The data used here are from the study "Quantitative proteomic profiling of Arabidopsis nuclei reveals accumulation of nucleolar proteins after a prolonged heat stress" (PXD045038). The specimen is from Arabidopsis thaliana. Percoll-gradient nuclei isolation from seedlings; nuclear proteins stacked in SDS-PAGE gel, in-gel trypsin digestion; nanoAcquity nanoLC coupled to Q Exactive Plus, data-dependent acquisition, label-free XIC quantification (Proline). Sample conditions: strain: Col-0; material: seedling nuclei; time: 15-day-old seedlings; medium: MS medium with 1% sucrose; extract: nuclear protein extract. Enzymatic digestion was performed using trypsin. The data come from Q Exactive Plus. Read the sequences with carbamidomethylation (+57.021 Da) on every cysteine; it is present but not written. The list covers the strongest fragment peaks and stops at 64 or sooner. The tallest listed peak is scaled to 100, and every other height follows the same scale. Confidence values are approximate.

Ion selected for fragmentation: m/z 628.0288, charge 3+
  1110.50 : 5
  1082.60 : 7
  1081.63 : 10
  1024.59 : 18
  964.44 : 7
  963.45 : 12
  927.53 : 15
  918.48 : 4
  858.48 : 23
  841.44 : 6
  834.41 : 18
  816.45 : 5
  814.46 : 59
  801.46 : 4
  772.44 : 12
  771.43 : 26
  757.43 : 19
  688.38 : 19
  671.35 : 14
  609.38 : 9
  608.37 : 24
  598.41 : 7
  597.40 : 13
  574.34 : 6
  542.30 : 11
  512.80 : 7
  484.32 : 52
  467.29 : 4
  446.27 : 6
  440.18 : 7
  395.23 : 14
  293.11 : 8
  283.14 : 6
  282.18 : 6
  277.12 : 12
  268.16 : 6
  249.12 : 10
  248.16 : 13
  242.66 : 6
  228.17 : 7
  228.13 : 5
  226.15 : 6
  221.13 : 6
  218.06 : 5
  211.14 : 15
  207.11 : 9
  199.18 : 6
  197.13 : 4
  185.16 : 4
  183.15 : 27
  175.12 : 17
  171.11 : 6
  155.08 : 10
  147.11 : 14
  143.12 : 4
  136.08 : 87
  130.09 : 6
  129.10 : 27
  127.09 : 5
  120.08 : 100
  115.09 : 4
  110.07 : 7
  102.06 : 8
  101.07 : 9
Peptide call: KFAVQNLGPLGCLPIVR
Chance of being right: 99%
Close rivals: none found
Modified residues: only the fixed ones
Precursor mass error: -0.7 ppm
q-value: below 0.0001
Observed mass: 1881.065 Da
Stretches of unproven order: K1-Q5, P14-V16
Assignments: 101.07 immonium Q | 120.08 immonium F | 127.09 internal-GP-CO | 143.12 internal-AV-CO | 155.08 internal-GP | 171.11 internal-AV | 175.12 y1 | 183.15 internal-PL-CO | 211.14 internal-PL | 218.06 internal-GC | 228.13 internal-VQ | 242.66 y4++ | 268.16 internal-LGP | 467.29 y4-NH3 | 484.32 y4 | 512.80 y9++ | 574.34 b5 | 597.40 y5 | 671.35 b6-NH3 | 688.38 b6 | 757.43 y6 | 801.46 b7 | 814.46 y7 | 841.44 b8-NH3 | 858.48 b8 | 927.53 y8 | 1024.59 y9 | 1081.63 y10
Likely co-fragmented peptide: TPKPIAYFEYEFFTK (3+), giving 147.11 y1 | 248.16 y2 | 395.23 y3 | 542.30 y4 | 608.37 b6 | 834.41 y6